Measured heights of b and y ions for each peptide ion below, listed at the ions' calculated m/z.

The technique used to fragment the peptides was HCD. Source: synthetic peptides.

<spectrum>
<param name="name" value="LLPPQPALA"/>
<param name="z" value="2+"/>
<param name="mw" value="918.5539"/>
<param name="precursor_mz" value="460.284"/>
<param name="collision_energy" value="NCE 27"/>
<productMz>203.139 227.175 371.229 549.340 693.393 717.429 830.513</productMz>
<height>32 54 24 52 100 68 25</height>
<annotation>"y2" "b2" "y4" "b5" "y7" "b7" "b8"</annotation>
</spectrum>

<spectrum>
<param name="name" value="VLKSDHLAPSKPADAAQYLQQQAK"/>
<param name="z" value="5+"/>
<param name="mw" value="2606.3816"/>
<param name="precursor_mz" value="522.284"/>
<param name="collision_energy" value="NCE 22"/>
<productMz>147.113 213.160 218.150 237.637 301.666 340.690 346.208 350.198 358.208 397.232 432.751 439.740 474.267 510.947 534.626 577.313 581.972 602.326 631.667 669.362 680.373 715.410 801.436 864.494 865.465 878.473 946.997 1530.828</productMz>
<height>4 3 4 1 6 1 4 1 6 3 15 3 24 4 20 100 1 82 42 4 1 12 6 3 33 4 4 1</height>
<annotation>"y1" "b2" "y2" "y4++" "y5++" "b6++" "y3" "b10+++" "y6++" "b7++" "b8++" "y7++" "y4" "b15+++" "b16+++" "b17+++" "y16+++" "y5" "b18+++" "b19+++" "b6" "y6" "b16++" "b8" "b17++" "y7" "b18++" "b15"</annotation>
</spectrum>

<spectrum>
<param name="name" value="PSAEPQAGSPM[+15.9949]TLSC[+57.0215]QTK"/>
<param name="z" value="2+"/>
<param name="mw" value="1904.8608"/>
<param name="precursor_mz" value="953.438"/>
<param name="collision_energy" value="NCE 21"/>
<productMz>248.160 256.129 385.172 536.250 610.283 623.282 681.320 738.342 761.355 825.374 825.877 861.395 922.427 1081.502 1168.534 1225.555 1283.594 1296.592 1521.704</productMz>
<height>6 11 82 6 10 17 21 13 100 27 10 6 50 30 9 19 8 11 47</height>
<annotation>"y2" "b3" "b4" "y4" "b6" "y5" "b7" "b8" "y14++" "b9" "y15++" "y16++" "b10" "y9" "y10" "y11" "b13" "y12" "y14"</annotation>
</spectrum>

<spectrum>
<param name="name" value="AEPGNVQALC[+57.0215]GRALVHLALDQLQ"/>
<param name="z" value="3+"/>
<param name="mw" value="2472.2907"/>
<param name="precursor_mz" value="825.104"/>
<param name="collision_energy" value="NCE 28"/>
<productMz>147.076 201.087 260.160 503.246 568.273 687.367 797.430 889.491 929.491 937.510 953.520 1003.054 1043.547 1088.586 1107.576 1137.113</productMz>
<height>100 48 41 8 6 10 6 8 7 11 18 11 8 13 16 57</height>
<annotation>"y1" "b2" "y2" "y4" "b6" "y6" "y14++" "y16++" "b18++" "y8" "y17++" "y18++" "b20++" "y20++" "b21++" "y21++"</annotation>
</spectrum>

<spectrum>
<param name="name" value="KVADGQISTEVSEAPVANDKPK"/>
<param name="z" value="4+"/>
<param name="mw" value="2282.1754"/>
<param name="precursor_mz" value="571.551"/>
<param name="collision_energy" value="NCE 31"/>
<productMz>147.113 244.166 300.161 336.687 356.703 372.261 400.219 434.748 470.267 471.256 487.287 495.591 515.264 534.788 578.304 599.315 601.330 627.838 672.367 692.359 708.354 712.399 742.883 771.436 786.399 799.431 868.489 900.479 939.526 1068.568 1155.600</productMz>
<height>28 38 7 7 6 16 15 88 48 12 7 6 24 17 89 93 33 76 62 43 7 56 31 22 40 13 100 12 25 9 23</height>
<annotation>"y1" "y2" "b6++" "y6++" "b7++" "y3" "b8++" "y8++" "y9++" "b5" "y4" "y14+++" "b10++" "y10++" "y11++" "b6" "y5" "y12++" "y6" "y13++" "b14++" "b7" "y14++" "y7" "y15++" "b8" "y8" "b9" "y9" "y10" "y11"</annotation>
</spectrum>

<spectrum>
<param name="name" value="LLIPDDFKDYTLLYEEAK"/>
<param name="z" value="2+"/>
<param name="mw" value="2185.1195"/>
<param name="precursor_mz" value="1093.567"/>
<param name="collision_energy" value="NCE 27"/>
<productMz>147.113 218.150 227.175 340.259 347.193 476.235 639.298 667.366 717.879 752.383 760.388 814.435 817.901 855.953 865.467 875.415 920.474 923.941 942.529 966.514 980.483 1020.514 1037.025 1057.556 1129.578 1220.620 1244.604 1321.667 1372.699 1434.751 1519.768 1547.836 1710.899 1749.822 1839.942 1846.875 1959.959 1968.984</productMz>
<height>2 7 40 6 4 5 7 1 1 4 2 1 4 1 3 2 1 100 1 4 20 1 1 2 5 1 7 1 5 1 4 1 1 1 1 17 1 1</height>
<annotation>"y1" "y2" "b2" "b3" "y3" "y4" "y5" "b6" "b12++" "y6" "y12++" "b7" "y13++" "b14++" "y7" "y14++" "b15++" "y15++" "b8" "y8" "y16++" "b17++" "y17++" "b9" "y9" "b10" "y10" "b11" "y11" "b12" "y12" "b13" "b14" "y14" "b15" "y15" "y16" "b16"</annotation>
</spectrum>

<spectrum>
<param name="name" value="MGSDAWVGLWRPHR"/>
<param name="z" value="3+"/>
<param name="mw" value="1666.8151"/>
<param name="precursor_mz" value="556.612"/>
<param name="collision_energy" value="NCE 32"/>
<productMz>175.119 189.069 205.119 276.101 391.128 409.231 432.751 461.262 510.796 603.836 639.354 696.868 740.384 768.895 921.517 1020.585</productMz>
<height>18 9 8 3 1 6 2 11 16 30 49 19 35 100 2 2</height>
<annotation>"y1" "b2" "y3++" "b3" "b4" "y3" "y6++" "y7++" "y8++" "y9++" "y10++" "y11++" "y12++" "y13++" "y7" "y8"</annotation>
</spectrum>

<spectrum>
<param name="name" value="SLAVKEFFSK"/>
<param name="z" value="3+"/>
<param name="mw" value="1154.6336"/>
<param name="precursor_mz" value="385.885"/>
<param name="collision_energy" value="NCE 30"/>
<productMz>147.113 201.123 234.145 272.160 381.213 393.213 442.747 478.266 528.282 534.808 657.324 785.419 884.488</productMz>
<height>34 48 46 3 24 62 22 50 37 3 69 100 10</height>
<annotation>"y1" "b2" "y2" "b3" "y3" "y6++" "y7++" "y8++" "y4" "y9++" "y5" "y6" "y7"</annotation>
</spectrum>

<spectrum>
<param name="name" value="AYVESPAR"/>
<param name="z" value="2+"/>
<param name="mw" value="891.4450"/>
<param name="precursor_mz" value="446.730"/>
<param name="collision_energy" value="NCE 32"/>
<productMz>175.119 215.624 235.108 246.156 329.680 334.176 343.209 411.211 430.241 463.219 559.283 658.352 821.415</productMz>
<height>10 1 53 1 1 4 14 1 67 1 88 100 3</height>
<annotation>"y1" "y4++" "b2" "y2" "y6++" "b3" "y3" "y7++" "y4" "b4" "y5" "y6" "y7"</annotation>
</spectrum>

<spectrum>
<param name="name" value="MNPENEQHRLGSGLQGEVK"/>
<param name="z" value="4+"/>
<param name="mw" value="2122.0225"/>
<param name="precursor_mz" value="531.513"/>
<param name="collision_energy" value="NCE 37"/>
<productMz>147.113 246.091 246.181 432.245 551.289 560.304 594.303 626.654 640.857 704.886 769.408 826.429 874.463 890.950 987.547</productMz>
<height>100 34 81 42 10 22 21 30 23 9 25 63 13 42 13</height>
<annotation>"y1" "b2" "y2" "y4" "y15+++" "y5" "y16+++" "y17+++" "y12++" "y13++" "y14++" "y15++" "y9" "y16++" "y10"</annotation>
</spectrum>

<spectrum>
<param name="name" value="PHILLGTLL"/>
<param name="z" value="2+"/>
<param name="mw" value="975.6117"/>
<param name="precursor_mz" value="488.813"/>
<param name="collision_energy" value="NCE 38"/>
<productMz>132.102 235.119 245.186 348.203 461.287 574.371 631.393 732.440 845.524</productMz>
<height>34 100 27 45 38 22 18 18 2</height>
<annotation>"y1" "b2" "y2" "b3" "b4" "b5" "b6" "b7" "b8"</annotation>
</spectrum>

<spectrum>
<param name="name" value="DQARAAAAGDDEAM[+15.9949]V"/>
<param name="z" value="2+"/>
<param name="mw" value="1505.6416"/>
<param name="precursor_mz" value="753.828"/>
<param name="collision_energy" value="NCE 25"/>
<productMz>244.093 265.122 315.130 336.159 378.193 464.218 465.201 471.231 521.731 542.268 580.228 586.252 613.305 621.771 632.285 684.342 695.289 752.277 755.379 812.401 823.314 894.351 927.428 965.388 1036.425 1042.455 1171.497 1192.526 1242.535 1263.563 1389.570</productMz>
<height>9 100 4 36 1 1 3 9 13 8 4 67 36 86 2 47 76 17 56 11 20 14 19 3 2 22 48 2 82 3 2</height>
<annotation>"b2" "y2" "b3" "y3" "b8++" "b10++" "y4" "b4" "b11++" "b5" "y5" "b12++" "b6" "b13++" "y13++" "b7" "b14++" "y7" "b8" "b9" "y8" "y9" "b10" "y10" "y11" "b11" "b12" "y12" "b13" "y13" "b14"</annotation>
</spectrum>